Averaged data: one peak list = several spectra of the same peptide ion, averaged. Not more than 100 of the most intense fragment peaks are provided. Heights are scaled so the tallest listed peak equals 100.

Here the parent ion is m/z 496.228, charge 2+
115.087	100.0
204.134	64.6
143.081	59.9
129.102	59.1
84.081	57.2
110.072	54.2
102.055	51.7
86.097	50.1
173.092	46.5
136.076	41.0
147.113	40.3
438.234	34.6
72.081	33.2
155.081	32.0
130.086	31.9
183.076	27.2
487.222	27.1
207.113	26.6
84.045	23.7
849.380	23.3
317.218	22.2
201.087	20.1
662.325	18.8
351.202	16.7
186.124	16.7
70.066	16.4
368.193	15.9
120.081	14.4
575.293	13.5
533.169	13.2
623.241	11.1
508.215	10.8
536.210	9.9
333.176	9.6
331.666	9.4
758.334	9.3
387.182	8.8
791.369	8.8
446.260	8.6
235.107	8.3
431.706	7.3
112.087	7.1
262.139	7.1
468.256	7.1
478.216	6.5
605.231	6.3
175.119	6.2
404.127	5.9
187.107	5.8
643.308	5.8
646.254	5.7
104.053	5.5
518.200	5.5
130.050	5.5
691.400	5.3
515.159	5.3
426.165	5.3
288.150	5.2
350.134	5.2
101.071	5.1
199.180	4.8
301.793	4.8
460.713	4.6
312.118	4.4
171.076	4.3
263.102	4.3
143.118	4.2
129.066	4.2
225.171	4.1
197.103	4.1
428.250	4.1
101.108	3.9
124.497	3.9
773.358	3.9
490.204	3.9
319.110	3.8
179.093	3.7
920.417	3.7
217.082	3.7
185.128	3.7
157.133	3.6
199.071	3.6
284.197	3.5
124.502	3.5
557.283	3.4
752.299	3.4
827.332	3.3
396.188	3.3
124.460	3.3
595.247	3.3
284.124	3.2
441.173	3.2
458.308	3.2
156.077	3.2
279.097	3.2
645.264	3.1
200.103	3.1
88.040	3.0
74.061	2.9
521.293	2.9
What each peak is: y1 +K = 147.113 | y2 +G = 204.134 | y3 +F = 351.202 | y4 +S = 438.234 | y5 +H = 575.293 | y5^2 = 288.150 | y6 +S = 662.325 | y6^2 = 331.666 | y7 +E = 791.369 | y7^2 = 396.188 | y8^2 +A = 431.706 | b2 +EA = 201.087 | y1-H2O = 129.102 | y1-NH3 = 130.086 | y2-H2O = 186.124 | y2-NH3 = 187.107 | y5-H2O = 557.283 | y7-H2O = 773.358 | y7-H2O^2 = 387.182 | b2-H2O = 183.076 | b3-H2O = 312.118 | b5-H2O = 536.210 | b6-H2O = 623.241 | b8-H2O = 827.332 | a1 = 102.055 | a2 = 173.092 | p-H2O^2 = 487.222 | int ESHS = 441.173 | imm E-H2O = 84.045 | imm K-NH3 = 84.081 | imm K = 101.108 | imm H = 110.072 | imm F = 120.081
Candidate sequences:
1. EAESHSFGK, confident
Elemental formula: C42H62N12O16; Share of listed intensity explained: 50%; Source protein: Phage shock protein A (pspA, P0AFM6)

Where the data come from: Sample species: Escherichia coli. MS2 fragmentation method: HCD.